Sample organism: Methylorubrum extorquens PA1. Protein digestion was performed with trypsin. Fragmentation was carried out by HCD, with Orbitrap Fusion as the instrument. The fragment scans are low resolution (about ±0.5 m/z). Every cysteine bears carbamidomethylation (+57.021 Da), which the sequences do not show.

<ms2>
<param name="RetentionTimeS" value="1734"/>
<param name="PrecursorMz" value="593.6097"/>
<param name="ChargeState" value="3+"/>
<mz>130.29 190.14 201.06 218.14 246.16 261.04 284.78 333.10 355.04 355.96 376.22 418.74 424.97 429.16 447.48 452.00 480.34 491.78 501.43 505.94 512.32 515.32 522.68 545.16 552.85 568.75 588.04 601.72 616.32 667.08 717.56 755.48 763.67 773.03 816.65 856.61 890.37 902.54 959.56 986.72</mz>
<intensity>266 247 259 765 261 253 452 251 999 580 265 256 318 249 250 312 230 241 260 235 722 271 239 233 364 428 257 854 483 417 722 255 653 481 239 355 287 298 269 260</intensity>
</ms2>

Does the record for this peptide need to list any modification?
No, none.

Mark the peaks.
y11++	601.72
b2	218.14
y13++	717.56
y4	512.32
y12++	667.08
y8++	452.00
y8	902.54
y9	959.56
y1-NH3	130.29
parent-H2O+++	588.04
b4-H2O	429.16
a2	190.14
y10++ or b15+++	545.16
y9++	480.34

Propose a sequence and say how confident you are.
GCQTMIEGPGHVPMHK
Confidence in the match: 99%

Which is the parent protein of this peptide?
Phosphomethylpyrimidine synthase (thiC, A0AAX3WLL3), residues 411 to 426.